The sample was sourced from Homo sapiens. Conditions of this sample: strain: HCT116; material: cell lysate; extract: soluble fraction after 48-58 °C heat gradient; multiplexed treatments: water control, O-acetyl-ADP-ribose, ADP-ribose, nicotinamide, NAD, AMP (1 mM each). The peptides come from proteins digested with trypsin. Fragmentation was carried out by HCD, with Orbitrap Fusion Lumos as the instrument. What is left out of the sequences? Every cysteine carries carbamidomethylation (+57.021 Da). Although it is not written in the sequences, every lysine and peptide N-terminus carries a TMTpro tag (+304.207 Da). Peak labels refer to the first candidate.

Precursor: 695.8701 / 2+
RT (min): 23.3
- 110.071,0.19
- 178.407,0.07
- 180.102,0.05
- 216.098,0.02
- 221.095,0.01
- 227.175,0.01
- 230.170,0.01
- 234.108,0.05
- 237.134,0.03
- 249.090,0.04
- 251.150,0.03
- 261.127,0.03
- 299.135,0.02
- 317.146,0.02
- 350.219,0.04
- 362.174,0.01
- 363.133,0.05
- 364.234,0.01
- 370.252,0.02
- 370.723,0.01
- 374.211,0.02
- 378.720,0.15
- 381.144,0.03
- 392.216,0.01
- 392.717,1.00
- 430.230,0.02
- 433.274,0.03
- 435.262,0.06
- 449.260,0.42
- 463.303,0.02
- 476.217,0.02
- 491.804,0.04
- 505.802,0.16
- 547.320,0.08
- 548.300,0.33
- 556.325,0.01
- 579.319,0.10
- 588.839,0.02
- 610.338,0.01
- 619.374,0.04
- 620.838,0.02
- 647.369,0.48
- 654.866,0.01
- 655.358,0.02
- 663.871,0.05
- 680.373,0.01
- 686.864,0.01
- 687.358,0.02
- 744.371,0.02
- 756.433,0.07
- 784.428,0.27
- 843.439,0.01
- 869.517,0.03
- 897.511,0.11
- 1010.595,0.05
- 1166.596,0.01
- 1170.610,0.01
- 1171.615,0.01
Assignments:
immonium H	110.071
y2-H2O	216.098
M(ox)T-CO internal	221.095
LL internal	227.175
y2	234.108
VH internal	237.134
M(ox)T internal	249.090
HL internal	251.150
LM(ox) internal	261.127
y3-CH4SO	317.146
VHL internal	350.219
LM(ox)T internal	362.174
y3-H2O	363.133
HLL internal	364.234
LLM(ox) internal	374.211
y3	381.144
b4++	392.717
y4-CH4SO	430.230
b1	433.274
b5++	449.260
VHLL internal	463.303
y4-H2O	476.217
b6++	505.802
b2	548.300
b7++	579.319
a3	619.374
b8-H2O++	620.838
b3	647.369
p-CH4SO++	663.871
y6-CH4SO	680.373
p-H2O++	686.864
p-NH3++	687.358
y6	744.371
a4	756.433
b4	784.428
y7	843.439
a5	869.517
b5	897.511
b6	1010.595
Candidates, best first:
1. QDVHLLM(ox)TN	almost certain
Chemical formula: C53[13C]7H100N14[15N]2O19S; Theoretical neutral mass: 1389.7247 Da; Precursor error: +0.7 ppm; Bonds covered: 7 of 8; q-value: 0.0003; Protein match: AP-1 complex subunit gamma-1 (AP1G1, O43747); Taxon: Homo sapiens; Measured neutral mass: 1389.726 Da; Specificity: one end was not made by the enzyme; Residues whose order the peaks leave open: T8-N9